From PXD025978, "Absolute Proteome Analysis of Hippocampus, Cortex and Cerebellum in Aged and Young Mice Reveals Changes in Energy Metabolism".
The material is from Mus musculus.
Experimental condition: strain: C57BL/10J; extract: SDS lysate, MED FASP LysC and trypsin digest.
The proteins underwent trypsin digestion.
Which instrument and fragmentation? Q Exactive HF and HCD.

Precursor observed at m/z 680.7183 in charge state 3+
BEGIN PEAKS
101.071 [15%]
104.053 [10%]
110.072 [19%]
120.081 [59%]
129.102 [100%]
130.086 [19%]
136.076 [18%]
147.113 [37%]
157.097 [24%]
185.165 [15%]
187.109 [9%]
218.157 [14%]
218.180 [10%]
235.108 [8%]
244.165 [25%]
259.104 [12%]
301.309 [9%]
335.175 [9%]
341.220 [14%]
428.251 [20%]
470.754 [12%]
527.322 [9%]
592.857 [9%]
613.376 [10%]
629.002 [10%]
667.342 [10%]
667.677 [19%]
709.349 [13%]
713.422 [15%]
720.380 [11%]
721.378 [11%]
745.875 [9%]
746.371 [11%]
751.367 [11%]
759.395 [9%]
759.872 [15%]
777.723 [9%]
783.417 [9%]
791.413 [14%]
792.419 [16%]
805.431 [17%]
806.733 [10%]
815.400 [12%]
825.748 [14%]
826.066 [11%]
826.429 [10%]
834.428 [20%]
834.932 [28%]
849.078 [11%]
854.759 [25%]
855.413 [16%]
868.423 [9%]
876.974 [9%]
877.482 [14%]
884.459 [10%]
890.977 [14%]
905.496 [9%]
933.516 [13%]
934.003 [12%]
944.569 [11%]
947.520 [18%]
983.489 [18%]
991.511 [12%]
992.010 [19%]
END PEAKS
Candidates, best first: {"SGNITARDPAIMGLRNILK": 0.90}
Molecular formula: C87H154N28O26S; Calculated mass: 2039.1310 Da; Backbone bonds with an ion: 8 of 18; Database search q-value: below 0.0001; Observed mass: 2039.133 Da; Order not fixed by the main ion series: S1-N3, I4-D8, P9-A10, M12-R15
Labelled peaks: 147.11 (y1), 244.17 (y4^2+), 944.57 (y8), 613.38 (y11^2+), 259.10 (b3), 815.40 (b8), 983.49 (b10), 834.43 (b16^2+), 890.98 (b17^2+), 947.52 (b18^2+), 129.10 (y1-H2O), 130.09 (y1-NH3), 341.22 (internal NIL), 104.05 (immonium M), 834.93 (b16^2+ 13C)